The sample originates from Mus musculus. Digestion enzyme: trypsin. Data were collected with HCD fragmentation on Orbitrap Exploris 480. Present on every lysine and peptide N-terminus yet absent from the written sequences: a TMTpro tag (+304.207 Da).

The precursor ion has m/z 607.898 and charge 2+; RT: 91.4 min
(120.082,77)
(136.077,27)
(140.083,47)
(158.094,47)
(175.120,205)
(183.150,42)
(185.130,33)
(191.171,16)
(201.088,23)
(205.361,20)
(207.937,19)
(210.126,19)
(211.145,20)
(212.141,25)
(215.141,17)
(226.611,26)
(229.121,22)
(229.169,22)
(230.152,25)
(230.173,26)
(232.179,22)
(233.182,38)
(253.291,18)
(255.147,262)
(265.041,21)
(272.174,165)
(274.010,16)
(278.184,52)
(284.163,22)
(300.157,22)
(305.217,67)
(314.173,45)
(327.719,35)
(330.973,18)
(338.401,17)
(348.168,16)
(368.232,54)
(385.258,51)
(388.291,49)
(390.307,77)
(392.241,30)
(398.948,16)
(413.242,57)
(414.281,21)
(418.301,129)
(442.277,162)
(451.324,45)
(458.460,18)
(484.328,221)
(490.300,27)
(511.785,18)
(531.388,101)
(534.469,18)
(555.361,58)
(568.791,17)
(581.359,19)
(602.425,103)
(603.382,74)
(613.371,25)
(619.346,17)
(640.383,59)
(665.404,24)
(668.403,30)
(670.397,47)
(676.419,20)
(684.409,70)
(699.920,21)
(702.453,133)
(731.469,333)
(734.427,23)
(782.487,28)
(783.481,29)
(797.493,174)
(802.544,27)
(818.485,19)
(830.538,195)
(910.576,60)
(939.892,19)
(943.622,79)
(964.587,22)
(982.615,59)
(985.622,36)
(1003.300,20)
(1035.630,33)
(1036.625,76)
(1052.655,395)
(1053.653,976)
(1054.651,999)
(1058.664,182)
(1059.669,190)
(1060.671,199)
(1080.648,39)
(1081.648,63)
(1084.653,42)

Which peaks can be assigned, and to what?
y1-NH3 (158.094), y1 (175.120), y2-NH3 (255.147), y2 (272.174), int(AEV) (300.157), whole tag (305.217), int(LAE) (314.173), y3-NH3 (368.232), y3 (385.258), a1 (390.307), int(LAEV) (413.242), b1 (418.301), y4 (484.328), b2 (531.388), b3 (602.425), y5 (613.371), y6 (684.409), b4 (731.469), y7 (797.493), a5 (802.544), b5 (830.538), b6 (943.622)

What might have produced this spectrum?
ILAEVLPR
Confidence in the match: 0.99
Alternatives: none close